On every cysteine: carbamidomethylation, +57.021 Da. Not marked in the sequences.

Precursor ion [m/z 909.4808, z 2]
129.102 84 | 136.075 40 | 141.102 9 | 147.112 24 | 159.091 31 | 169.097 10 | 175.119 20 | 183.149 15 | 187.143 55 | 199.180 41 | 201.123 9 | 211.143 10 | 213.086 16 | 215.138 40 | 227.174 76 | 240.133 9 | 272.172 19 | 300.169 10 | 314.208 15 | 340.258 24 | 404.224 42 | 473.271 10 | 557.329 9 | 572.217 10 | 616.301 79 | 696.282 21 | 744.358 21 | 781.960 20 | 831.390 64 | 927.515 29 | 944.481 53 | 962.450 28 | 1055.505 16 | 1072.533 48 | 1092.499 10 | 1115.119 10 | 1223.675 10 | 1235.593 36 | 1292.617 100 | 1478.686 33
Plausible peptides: {"LLLWGYQLSQPDAASR": "confident"}
PTMs: none
Calculated mass: 1816.9472 Da
Precursor error: -0.1 ppm
Backbone bonds with an ion: 11 of 15
Precursor neutral mass: 1816.947 Da
Stretches of unproven order: P11-D12, A13-S15
Ion assignments: 136.075 = immonium Y, 159.091 = immonium W, 175.119 = y1, 199.180 = a2, 201.123 = int LS, 213.086 = int PD, 227.174 = b2, 272.172 = int LW-CO, 300.169 = int LW, 340.258 = b3, 404.224 = y4, 616.301 = y6, 744.358 = y7, 831.390 = y8, 944.481 = y9, 1055.505 = y10-NH3, 1072.533 = y10, 1235.593 = y11, 1292.617 = y12, 1478.686 = y13

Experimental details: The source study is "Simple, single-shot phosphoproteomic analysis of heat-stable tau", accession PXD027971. Species in the dataset: Macaca mulatta and Rattus norvegicus. The sample: material: dorsolateral prefrontal cortex; time: 28.6 years of age; age group: aged; extract: heat-stable fraction, total lysate (unenriched). The digest was prepared with trypsin. What were the spectra measured on? Q Exactive.